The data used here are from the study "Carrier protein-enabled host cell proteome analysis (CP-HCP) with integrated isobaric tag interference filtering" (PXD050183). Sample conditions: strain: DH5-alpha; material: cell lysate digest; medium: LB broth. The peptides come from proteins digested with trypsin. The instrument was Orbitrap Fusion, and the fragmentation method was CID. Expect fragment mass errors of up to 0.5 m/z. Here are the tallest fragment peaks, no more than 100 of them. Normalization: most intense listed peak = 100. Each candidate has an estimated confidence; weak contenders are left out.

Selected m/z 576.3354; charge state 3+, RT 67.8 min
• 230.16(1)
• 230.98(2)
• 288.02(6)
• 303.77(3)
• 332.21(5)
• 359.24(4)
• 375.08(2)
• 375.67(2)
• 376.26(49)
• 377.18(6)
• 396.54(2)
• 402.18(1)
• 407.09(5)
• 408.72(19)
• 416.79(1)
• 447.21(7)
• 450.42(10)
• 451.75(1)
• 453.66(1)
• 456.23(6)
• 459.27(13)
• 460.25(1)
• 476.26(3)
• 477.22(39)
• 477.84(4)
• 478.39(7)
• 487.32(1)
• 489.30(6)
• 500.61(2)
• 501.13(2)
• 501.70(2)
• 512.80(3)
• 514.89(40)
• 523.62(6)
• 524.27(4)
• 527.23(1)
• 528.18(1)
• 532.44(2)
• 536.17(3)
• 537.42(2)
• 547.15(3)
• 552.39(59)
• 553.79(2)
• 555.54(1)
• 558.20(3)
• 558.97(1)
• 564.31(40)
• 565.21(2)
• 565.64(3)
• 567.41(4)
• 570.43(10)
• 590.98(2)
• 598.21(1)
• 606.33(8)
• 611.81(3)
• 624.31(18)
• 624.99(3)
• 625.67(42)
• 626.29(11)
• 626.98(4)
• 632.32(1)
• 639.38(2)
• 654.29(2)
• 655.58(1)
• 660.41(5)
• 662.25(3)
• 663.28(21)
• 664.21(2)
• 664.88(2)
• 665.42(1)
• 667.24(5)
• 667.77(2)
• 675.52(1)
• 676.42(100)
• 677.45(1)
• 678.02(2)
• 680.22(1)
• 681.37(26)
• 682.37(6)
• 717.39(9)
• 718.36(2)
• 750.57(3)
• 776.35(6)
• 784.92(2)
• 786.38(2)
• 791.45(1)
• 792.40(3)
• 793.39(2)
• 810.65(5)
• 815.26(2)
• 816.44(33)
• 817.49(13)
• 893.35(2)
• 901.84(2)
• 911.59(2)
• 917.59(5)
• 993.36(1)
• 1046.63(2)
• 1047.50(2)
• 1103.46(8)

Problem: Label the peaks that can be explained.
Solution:
y1 376.26
y2 477.22
y3 624.31
y4 681.37
y6^2 456.23
y9^2 590.98
b4 660.41
b5 717.39
b6 816.44
b6^2 408.72
b7 917.59
b8 1046.63
b9 1103.46
b9^2 552.39
b10^2 625.67
b11^2 676.42
y3-H2O 606.33
y4-H2O 663.28
y5-H2O 792.40
b7-H2O^2 450.42
b8-H2O^2 514.89
b7^2 or y2-H2O 459.27
precursor-H2O^3 570.43
y1 iso1 377.18
y4-H2O iso1 664.21
y4 iso1 682.37
b5 iso1 718.36
b6 iso1 817.49
b8 iso1 1047.50

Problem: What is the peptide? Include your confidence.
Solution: (tmt)-SMVIGVTEGFTK(tmt)
Chance of being right: 0.99